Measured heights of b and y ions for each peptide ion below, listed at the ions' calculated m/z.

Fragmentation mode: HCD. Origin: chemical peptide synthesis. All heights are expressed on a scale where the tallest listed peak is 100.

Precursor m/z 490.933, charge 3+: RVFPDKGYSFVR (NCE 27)
m/z=175.119; rel=9; assignment=y1 / m/z=256.177; rel=4; assignment=b2 / m/z=400.724; rel=17; assignment=b7^2+ / m/z=403.245; rel=65; assignment=b3 / m/z=421.256; rel=13; assignment=y3
m/z=428.737; rel=26; assignment=y7^2+ / m/z=482.256; rel=9; assignment=b8^2+ / m/z=508.288; rel=61; assignment=y4 / m/z=534.777; rel=4; assignment=y9^2+ / m/z=615.325; rel=87; assignment=b5
m/z=671.351; rel=30; assignment=y5 / m/z=728.373; rel=100; assignment=y6 / m/z=743.420; rel=13; assignment=b6

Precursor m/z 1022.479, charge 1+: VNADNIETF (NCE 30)
m/z=166.086; rel=10; assignment=y1 / m/z=214.119; rel=78; assignment=b2 / m/z=267.134; rel=11; assignment=y2 / m/z=285.156; rel=33; assignment=b3 / m/z=400.183; rel=49; assignment=b4
m/z=514.226; rel=99; assignment=b5 / m/z=627.310; rel=100; assignment=b6 / m/z=756.352; rel=24; assignment=b7

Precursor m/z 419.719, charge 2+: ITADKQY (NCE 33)
m/z=182.081; rel=39; assignment=y1 / m/z=215.139; rel=66; assignment=b2 / m/z=310.140; rel=45; assignment=y2 / m/z=401.203; rel=5; assignment=b4 / m/z=438.235; rel=58; assignment=y3
m/z=529.298; rel=3; assignment=b5 / m/z=553.262; rel=49; assignment=y4 / m/z=624.299; rel=78; assignment=y5 / m/z=657.357; rel=11; assignment=b6 / m/z=725.346; rel=100; assignment=y6

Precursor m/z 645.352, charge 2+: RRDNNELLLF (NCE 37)
m/z=166.086; rel=21; assignment=y1 / m/z=279.170; rel=10; assignment=y2 / m/z=313.210; rel=5; assignment=b2 / m/z=328.665; rel=8; assignment=b5^2+ / m/z=393.186; rel=100; assignment=b6^2+
m/z=428.236; rel=6; assignment=b3 / m/z=449.728; rel=68; assignment=b7^2+ / m/z=506.270; rel=65; assignment=b8^2+ / m/z=542.279; rel=2; assignment=b4 / m/z=562.812; rel=18; assignment=b9^2+
m/z=656.322; rel=3; assignment=b5 / m/z=785.365; rel=5; assignment=b6 / m/z=898.449; rel=8; assignment=b7 / m/z=977.494; rel=3; assignment=y8 / m/z=1011.533; rel=7; assignment=b8
m/z=1124.617; rel=1; assignment=b9

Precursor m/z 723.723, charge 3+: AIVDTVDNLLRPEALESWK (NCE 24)
m/z=185.128; rel=45; assignment=b2 / m/z=284.197; rel=8; assignment=b3 / m/z=399.224; rel=3; assignment=b4 / m/z=420.224; rel=2; assignment=y3 / m/z=500.271; rel=3; assignment=b5
m/z=558.296; rel=6; assignment=y9^2+ / m/z=599.340; rel=2; assignment=b6 / m/z=605.843; rel=2; assignment=b11^2+ / m/z=614.838; rel=2; assignment=y10^2+ / m/z=662.351; rel=6; assignment=y5
m/z=671.380; rel=1; assignment=y11^2+ / m/z=728.401; rel=7; assignment=y12^2+ / m/z=785.915; rel=20; assignment=y13^2+ / m/z=835.449; rel=16; assignment=y14^2+ / m/z=885.973; rel=23; assignment=y15^2+
m/z=943.486; rel=67; assignment=y16^2+ / m/z=959.483; rel=7; assignment=y8 / m/z=993.021; rel=100; assignment=y17^2+

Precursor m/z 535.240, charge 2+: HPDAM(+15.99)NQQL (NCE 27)
m/z=132.102; rel=20; assignment=y1 / m/z=235.119; rel=15; assignment=b2 / m/z=260.160; rel=20; assignment=y2 / m/z=284.613; rel=16; assignment=b5^2+ / m/z=341.634; rel=38; assignment=b6^2+
m/z=350.146; rel=43; assignment=b3 / m/z=405.664; rel=100; assignment=b7^2+ / m/z=421.183; rel=29; assignment=b4 / m/z=469.693; rel=33; assignment=b8^2+ / m/z=568.218; rel=62; assignment=b5
m/z=682.261; rel=32; assignment=b6 / m/z=810.320; rel=59; assignment=b7 / m/z=938.378; rel=20; assignment=b8